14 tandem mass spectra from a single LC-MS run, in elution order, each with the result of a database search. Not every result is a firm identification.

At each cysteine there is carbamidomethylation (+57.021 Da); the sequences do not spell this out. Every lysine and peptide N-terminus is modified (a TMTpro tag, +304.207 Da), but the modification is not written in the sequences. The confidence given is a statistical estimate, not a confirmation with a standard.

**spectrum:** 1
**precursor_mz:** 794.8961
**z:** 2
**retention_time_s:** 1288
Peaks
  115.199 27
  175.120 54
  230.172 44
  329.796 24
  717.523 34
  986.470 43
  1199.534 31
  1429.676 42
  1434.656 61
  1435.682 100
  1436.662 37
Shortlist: none found
Precursor neutral mass: 1587.778 Da

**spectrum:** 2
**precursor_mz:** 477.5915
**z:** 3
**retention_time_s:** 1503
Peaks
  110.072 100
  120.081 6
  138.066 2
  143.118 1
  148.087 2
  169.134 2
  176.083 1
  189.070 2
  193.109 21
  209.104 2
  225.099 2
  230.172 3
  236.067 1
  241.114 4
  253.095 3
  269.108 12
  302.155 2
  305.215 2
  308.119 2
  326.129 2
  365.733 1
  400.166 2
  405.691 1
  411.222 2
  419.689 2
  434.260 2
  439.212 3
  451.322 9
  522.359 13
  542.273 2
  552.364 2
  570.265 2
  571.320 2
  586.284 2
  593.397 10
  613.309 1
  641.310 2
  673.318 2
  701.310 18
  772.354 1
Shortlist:
  EDSDSAAK (confidence 0.50)
Precursor neutral mass: 1429.753 Da
Ion assignments: [(451.322, "y_1"), (522.359, "y_2"), (593.397, "y_3"), (434.260, "b_1"), (305.215, "cleaved tag")]

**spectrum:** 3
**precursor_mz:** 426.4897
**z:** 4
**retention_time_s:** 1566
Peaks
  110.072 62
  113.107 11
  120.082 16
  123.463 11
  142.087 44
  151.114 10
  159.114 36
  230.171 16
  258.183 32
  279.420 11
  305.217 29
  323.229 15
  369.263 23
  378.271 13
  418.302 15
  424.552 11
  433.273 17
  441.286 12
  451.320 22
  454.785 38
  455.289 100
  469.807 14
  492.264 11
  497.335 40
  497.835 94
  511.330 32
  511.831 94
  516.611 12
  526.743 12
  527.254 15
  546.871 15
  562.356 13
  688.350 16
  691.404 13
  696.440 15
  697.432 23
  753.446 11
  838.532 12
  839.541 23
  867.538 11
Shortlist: no peptide assigned
Precursor neutral mass: 1701.930 Da

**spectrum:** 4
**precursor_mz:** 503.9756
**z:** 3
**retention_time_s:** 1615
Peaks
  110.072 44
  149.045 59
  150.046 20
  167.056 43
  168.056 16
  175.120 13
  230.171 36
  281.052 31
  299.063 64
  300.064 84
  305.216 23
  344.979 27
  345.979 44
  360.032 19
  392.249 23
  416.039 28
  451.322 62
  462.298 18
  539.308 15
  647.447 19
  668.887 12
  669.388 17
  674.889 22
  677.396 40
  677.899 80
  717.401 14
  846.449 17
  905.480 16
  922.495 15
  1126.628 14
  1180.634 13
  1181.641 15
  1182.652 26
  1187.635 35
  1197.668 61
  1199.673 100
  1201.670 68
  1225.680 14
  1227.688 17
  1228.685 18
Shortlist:
  SWREPVK (confidence 0.45)
Precursor neutral mass: 1508.905 Da
Ion assignments: [(451.322, "y_1"), (647.447, "y_3"), (392.249, "b_1"), (717.401, "b_3-NH3"), (846.449, "b_4-NH3"), (305.216, "cleaved tag")]

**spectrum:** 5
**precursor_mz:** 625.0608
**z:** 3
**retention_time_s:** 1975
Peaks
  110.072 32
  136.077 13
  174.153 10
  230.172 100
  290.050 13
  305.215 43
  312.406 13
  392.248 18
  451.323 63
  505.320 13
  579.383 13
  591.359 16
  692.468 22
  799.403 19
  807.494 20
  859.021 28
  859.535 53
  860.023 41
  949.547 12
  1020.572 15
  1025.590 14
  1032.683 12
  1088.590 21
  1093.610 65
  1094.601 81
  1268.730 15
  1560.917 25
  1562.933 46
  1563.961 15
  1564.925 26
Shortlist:
  SLKEDLQK (confidence 0.95)
Modifications: only the fixed ones | Theoretical neutral mass: 1872.1502 Da | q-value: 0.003 | Protein: GATOR1 complex protein DEPDC5 (Depdc5, P61460) | Precursor neutral mass: 1872.161 Da
Ion assignments: [(451.323, "y_1"), (579.383, "y_2"), (692.468, "y_3"), (807.494, "y_4"), (392.248, "b_1"), (591.359, "b_5++"), (305.215, "cleaved tag")]

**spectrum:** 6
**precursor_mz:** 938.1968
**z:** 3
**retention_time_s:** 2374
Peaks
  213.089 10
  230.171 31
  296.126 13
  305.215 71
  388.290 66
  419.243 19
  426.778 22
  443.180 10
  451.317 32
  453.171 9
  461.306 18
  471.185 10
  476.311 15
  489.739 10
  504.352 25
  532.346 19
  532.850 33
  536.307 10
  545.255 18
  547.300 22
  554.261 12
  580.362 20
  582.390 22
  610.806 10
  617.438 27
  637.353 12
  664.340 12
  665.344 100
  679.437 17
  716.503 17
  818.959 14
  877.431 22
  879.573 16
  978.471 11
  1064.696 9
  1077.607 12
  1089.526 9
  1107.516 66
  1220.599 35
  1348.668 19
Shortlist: none found
Precursor neutral mass: 2811.569 Da

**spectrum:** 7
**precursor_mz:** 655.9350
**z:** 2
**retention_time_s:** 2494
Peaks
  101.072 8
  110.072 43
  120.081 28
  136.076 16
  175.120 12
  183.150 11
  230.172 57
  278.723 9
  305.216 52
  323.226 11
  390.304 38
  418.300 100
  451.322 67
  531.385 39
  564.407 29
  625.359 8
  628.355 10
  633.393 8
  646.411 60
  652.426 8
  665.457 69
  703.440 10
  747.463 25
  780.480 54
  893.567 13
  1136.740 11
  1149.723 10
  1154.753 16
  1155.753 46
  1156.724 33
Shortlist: unidentified
Precursor neutral mass: 1309.855 Da

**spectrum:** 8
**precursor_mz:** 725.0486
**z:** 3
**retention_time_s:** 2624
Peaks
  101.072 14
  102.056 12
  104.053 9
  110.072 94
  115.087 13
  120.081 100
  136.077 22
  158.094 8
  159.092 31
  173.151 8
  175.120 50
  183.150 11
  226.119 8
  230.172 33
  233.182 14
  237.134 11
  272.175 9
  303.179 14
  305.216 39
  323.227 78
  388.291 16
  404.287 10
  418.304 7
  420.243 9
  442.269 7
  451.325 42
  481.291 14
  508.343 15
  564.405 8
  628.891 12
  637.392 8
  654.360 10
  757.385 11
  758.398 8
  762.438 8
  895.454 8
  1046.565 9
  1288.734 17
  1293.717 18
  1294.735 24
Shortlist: no confident match
Precursor neutral mass: 2172.124 Da

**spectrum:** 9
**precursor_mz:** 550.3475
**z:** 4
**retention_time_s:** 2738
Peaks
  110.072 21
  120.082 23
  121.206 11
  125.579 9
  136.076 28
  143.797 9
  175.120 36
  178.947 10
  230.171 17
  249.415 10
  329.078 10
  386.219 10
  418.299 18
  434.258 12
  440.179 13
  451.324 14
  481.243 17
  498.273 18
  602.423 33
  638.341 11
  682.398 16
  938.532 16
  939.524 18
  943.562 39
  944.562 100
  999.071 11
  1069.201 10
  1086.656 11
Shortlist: no reliable match
Precursor neutral mass: 2197.361 Da

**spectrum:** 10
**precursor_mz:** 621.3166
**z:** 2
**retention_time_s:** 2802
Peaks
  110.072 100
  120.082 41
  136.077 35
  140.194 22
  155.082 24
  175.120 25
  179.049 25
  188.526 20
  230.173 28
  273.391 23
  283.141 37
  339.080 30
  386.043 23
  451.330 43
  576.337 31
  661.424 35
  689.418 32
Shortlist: no reliable match
Precursor neutral mass: 1240.619 Da

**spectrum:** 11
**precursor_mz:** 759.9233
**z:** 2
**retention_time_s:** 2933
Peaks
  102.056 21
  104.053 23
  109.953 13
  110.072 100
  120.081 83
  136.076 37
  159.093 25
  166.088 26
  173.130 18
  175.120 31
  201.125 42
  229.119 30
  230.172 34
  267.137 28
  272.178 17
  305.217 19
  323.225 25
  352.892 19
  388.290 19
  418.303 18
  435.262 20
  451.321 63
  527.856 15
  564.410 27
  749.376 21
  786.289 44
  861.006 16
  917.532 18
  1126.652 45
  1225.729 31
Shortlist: unknown
Precursor neutral mass: 1517.832 Da

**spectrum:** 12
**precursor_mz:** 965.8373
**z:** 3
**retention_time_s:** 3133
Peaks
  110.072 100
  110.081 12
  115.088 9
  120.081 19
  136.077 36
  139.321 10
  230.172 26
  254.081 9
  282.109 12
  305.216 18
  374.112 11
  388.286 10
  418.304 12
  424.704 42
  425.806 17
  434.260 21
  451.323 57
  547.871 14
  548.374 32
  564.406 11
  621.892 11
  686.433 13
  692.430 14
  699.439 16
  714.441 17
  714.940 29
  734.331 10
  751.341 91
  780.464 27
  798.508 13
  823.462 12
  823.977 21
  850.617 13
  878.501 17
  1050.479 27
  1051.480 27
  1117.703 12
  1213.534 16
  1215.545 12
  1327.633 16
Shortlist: no peptide assigned
Precursor neutral mass: 2894.490 Da

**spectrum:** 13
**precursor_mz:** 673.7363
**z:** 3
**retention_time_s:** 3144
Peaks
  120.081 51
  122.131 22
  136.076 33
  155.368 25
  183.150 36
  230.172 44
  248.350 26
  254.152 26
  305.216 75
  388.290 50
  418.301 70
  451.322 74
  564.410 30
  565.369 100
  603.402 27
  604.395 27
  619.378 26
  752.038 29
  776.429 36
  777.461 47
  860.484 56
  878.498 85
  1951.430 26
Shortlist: no reliable match
Precursor neutral mass: 2018.187 Da

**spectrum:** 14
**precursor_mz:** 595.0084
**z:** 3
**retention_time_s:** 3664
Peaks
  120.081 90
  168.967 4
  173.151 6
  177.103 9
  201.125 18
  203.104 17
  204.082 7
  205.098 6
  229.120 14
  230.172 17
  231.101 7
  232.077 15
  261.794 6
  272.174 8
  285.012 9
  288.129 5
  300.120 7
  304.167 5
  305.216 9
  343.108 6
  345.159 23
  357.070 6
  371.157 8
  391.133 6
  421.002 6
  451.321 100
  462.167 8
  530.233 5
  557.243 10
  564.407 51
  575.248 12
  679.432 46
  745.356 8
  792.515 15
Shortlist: unknown
Precursor neutral mass: 1782.003 Da

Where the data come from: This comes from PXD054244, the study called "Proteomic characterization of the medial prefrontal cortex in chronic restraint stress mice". Species: Mus musculus. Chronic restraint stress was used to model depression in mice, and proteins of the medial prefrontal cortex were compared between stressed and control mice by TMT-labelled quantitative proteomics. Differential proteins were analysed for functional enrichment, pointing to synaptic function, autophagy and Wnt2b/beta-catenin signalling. Sample details: material: medial prefrontal cortex. The digest was prepared with trypsin. Instrument | Orbitrap Fusion Lumos.